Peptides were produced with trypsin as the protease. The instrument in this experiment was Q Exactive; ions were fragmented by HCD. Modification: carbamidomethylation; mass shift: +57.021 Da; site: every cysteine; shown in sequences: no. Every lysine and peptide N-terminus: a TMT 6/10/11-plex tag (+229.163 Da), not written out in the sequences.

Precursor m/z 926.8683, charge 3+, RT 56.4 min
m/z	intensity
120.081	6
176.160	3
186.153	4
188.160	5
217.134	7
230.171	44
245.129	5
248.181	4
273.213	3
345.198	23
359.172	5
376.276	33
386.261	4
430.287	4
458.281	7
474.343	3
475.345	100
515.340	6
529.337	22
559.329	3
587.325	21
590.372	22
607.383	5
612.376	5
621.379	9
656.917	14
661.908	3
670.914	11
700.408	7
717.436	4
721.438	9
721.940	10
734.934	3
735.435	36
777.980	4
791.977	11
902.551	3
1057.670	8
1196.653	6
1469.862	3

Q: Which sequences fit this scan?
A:
#1 DIEIKPSVELPFNTFN(+0.98)VK, probability 99%

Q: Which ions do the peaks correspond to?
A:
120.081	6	imm(F)
176.160	3	?
186.153	4	?
188.160	5	?
217.134	7	int PF-CO
230.171	44	intact tag
245.129	5	int PF
248.181	4	?
273.213	3	?
345.198	23	b1
359.172	5	int PFN
376.276	33	y1
386.261	4	?
430.287	4	a2
458.281	7	b2
474.343	3	?
475.345	100	y2
515.340	6	?
529.337	22	b5^2
559.329	3	a3
587.325	21	b3
590.372	22	y3
607.383	5	?
612.376	5	b7-H2O^2
621.379	9	b7^2
656.917	14	?
661.908	3	b8-H2O^2
670.914	11	b8^2
700.408	7	b4
717.436	4	?
721.438	9	?
721.940	10	?
734.934	3	?
735.435	36	b9^2
777.980	4	?
791.977	11	b10^2
902.551	3	?
1057.670	8	b5
1196.653	6	y8
1469.862	3	b9

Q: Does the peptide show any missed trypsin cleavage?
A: No missed sites.

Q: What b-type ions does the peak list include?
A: b1, b2, b3, b4, b5, b7, b8, b9 and b10.